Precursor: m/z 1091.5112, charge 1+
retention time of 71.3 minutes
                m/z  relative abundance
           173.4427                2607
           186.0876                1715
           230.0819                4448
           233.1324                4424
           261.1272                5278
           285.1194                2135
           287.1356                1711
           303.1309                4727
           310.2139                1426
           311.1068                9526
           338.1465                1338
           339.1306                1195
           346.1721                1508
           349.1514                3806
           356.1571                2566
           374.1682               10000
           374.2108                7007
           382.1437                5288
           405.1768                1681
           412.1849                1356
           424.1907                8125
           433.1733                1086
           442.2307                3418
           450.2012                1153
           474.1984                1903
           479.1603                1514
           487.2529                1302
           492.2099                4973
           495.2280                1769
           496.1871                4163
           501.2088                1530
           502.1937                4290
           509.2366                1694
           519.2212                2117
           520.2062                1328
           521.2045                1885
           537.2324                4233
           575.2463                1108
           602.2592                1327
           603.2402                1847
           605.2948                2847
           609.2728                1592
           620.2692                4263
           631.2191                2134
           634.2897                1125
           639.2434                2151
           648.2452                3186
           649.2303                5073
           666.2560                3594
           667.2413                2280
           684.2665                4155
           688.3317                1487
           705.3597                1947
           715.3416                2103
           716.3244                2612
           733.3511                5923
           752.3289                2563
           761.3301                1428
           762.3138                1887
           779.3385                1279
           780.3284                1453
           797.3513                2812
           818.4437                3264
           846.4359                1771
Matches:
- STNAYM[+15.9949]LIY - almost certain, 99%
PTMs: oxidation on M6; Formula: C49H74N10O16S; Monoisotopic mass: 1090.5005 Da; Mass error: +3.1 ppm; Intensity explained: 47%; Precursor neutral mass: 1090.504 Da; Order not fixed by the main ion series: S1-N3, I8-Y9
Annotation: internal TNA = 287.14; b3 = 303.13; a4 = 346.17; internal NAY = 349.15; b4-H2O = 356.16; b4 = 374.17; internal M[+15.9949]LI = 374.21; internal AYM[+15.9949] = 382.14; internal YM[+15.9949]L = 424.19; internal TNAY = 450.20; internal AYM[+15.9949]L = 495.23; internal NAYM[+15.9949] = 496.19; a5 = 509.24; b5-H2O = 519.22; b5-NH3 = 520.21; b5 = 537.23; b6-CH4SO = 620.27; b6-H2O = 666.26; b6-NH3 = 667.24; b6 = 684.27; b7-CH4SO = 733.35; b7-H2O = 779.34; b7-NH3 = 780.33; b7 = 797.35; b8-CH4SO = 846.44

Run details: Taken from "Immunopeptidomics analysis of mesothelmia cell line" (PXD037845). Derived from Homo sapiens. Digestion protocol: none (no protease). Instrument: Orbitrap Fusion.